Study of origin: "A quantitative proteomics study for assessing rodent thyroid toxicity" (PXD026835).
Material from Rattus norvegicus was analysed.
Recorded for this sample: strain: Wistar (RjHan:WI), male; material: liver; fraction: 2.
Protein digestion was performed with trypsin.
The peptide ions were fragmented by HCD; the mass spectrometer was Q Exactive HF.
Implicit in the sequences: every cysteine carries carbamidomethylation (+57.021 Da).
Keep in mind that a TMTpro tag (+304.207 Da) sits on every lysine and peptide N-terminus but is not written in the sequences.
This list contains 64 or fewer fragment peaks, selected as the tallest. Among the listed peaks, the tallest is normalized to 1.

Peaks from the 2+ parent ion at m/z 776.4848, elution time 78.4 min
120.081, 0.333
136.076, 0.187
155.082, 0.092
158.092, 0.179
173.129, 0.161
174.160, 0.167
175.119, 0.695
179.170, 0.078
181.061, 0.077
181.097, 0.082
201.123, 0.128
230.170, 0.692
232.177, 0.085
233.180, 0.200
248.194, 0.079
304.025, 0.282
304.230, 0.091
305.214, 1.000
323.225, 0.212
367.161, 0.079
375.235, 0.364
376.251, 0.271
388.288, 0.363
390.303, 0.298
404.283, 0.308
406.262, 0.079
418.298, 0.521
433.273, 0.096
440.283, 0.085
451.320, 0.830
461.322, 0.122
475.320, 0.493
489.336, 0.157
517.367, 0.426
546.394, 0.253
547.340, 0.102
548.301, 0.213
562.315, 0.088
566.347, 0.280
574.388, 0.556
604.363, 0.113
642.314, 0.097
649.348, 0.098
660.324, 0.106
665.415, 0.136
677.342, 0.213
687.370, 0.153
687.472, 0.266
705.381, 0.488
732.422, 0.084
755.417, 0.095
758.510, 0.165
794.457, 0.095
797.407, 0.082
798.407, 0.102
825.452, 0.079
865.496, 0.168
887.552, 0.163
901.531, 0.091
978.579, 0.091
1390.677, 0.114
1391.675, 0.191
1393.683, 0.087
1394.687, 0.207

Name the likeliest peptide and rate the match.
IGVIAEVDK - 0.99

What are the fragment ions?
m/z 451.320: y1
m/z 566.347: y2
m/z 665.415: y3
m/z 794.457: y4
m/z 865.496: y5
m/z 978.579: y6
m/z 418.298: b1
m/z 475.320: b2
m/z 574.388: b3
m/z 687.472: b4
m/z 758.510: b5
m/z 887.552: b6
m/z 390.303: a1
m/z 546.394: a3
m/z 305.214: intact tag

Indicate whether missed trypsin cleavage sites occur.
Missed sites: 0.

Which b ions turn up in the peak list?
b1, b2, b3, b4, b5 and b6.

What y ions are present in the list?
y1, y2, y3, y4, y5 and y6.

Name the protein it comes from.
Urocanate hydratase (Uroc1, D3ZIC2), residues 266 to 274.